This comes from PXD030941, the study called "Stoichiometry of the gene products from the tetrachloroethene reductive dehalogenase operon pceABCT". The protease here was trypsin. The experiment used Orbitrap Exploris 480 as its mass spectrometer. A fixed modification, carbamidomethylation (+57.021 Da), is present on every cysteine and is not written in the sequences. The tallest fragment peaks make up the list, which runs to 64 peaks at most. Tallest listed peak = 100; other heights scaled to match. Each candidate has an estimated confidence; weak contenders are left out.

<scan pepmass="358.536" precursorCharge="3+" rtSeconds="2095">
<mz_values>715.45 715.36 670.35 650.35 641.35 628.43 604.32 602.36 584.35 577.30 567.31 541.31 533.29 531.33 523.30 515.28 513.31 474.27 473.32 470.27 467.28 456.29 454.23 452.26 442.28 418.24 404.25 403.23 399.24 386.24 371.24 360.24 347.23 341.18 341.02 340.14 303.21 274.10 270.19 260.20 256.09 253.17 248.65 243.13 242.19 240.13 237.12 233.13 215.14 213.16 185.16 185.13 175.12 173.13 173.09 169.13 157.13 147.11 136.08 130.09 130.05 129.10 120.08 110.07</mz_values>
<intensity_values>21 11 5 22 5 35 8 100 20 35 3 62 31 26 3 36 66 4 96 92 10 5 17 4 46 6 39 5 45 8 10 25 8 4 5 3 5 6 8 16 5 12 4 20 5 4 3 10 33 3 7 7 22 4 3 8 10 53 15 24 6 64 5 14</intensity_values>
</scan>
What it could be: {"LREAAEGSLK": "secure, 99%"}
Modified residues: none; Elemental formula: C45H80N14O16; Calculated mass: 1072.5877 Da; Bond coverage: 8 of 9; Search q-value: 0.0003; Stretches of unproven order: L1-R2
Interpreted peaks:
470.27,b4
513.31,a5
129.10,y1-H2O
541.31,b5
147.11,y1
442.28,a4
399.24,b3
404.25,y4
515.28,y5-H2O
533.29,y5
130.09,y1-NH3
260.20,y2
253.17,b2-NH3
371.24,a3
386.24,y4-H2O
270.19,b2
347.23,y3
274.10,internal-EGS
242.19,y2-H2O
256.09,internal-EGS-H2O
670.35,b6
452.26,b4-H2O
523.30,b5-H2O